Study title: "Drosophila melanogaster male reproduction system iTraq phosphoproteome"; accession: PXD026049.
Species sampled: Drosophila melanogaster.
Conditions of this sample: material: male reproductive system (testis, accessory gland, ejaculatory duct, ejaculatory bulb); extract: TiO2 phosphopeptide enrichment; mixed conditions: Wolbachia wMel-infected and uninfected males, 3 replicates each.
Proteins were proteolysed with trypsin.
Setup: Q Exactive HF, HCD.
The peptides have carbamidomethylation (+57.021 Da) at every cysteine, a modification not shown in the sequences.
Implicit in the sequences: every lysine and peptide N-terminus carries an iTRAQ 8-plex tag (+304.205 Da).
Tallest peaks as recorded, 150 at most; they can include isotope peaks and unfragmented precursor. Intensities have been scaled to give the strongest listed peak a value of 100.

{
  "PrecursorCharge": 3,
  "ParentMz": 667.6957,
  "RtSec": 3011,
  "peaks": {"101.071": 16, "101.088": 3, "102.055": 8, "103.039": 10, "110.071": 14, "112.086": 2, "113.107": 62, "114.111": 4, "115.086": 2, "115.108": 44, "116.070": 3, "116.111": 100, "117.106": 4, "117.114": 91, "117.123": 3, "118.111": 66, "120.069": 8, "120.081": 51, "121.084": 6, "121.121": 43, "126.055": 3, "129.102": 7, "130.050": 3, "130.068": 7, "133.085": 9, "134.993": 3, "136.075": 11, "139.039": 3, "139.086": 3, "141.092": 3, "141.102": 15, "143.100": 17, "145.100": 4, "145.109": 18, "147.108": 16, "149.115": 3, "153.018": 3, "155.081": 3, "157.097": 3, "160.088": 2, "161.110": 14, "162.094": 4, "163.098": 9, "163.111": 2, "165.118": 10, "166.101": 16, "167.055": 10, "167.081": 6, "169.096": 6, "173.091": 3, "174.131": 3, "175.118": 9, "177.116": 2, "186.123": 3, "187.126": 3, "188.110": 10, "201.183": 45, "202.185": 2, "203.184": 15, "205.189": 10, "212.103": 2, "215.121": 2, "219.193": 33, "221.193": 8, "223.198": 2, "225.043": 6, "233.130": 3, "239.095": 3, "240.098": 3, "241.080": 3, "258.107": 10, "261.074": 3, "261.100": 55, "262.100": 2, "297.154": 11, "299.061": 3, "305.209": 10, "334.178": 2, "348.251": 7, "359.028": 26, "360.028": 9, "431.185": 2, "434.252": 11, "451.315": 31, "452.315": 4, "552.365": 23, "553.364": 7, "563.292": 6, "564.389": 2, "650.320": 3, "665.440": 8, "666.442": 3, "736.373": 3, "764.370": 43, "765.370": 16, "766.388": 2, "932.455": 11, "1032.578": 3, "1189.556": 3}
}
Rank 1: EESNPAQEFLTK
P(correct): 0.99
Modifications: only the fixed ones; Theoretical neutral mass: 2000.0676 Da; Mass error: -1.2 ppm; Protein: Neuropeptide-like 2 (Nplp2, Q9VU58); Location: 25-36; Observed mass: 2000.065 Da; Order not fixed by the main ion series: P5-A6, Q7-E8
Explained peaks: 101.07: imm Q, 102.06: imm E, 113.11: reporter, 114.11: reporter, 115.11: reporter, 116.11: reporter, 117.11: reporter, 117.11: reporter, 117.12: reporter, 118.11: reporter, 121.12: reporter, 305.21: tag ion, 434.25: b1, 451.32: y1, 452.32: y1 M+1, 552.37: y2, 553.36: y2 M+1, 563.29: b2, 650.32: b3, 665.44: y3, 666.44: y3 M+1, 736.37: a4, 764.37: b4, 765.37: b4 M+1, 932.46: b6, 1189.56: b8